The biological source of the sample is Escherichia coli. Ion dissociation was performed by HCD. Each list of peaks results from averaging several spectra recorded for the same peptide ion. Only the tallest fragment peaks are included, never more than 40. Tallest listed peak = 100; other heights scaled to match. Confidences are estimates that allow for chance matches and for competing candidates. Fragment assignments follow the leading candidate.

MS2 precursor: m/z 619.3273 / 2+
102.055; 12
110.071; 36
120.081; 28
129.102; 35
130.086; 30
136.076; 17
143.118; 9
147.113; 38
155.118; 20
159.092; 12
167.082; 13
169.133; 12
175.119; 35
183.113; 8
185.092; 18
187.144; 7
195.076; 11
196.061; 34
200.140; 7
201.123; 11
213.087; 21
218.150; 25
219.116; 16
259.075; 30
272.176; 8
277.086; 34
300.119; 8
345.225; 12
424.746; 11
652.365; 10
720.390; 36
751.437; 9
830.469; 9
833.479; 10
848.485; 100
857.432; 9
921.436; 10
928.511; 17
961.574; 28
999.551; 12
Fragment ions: y1 = 147.113, y2 = 218.150, y6 = 652.365, y7 = 751.437, y8 = 848.485, y8(2+) = 424.746, y9 = 961.574, b2 = 277.086, b8 = 921.436, y1-18 = 129.102, y1-17 = 130.086, y2-18 = 200.140, y2-17 = 201.123, y8-18 = 830.469, b2-64 = 213.087, b2-18 = 259.075, b8-64 = 857.432, a1 = 102.055
Matches:
1. EM[Oxidation]LPVLEAVAK plus a sodium ion in place of a proton (+21.982 Da), site not determined: firm
Protein match: Chaperonin GroEL (groEL, P0A6F5)
Protein positions: 232-242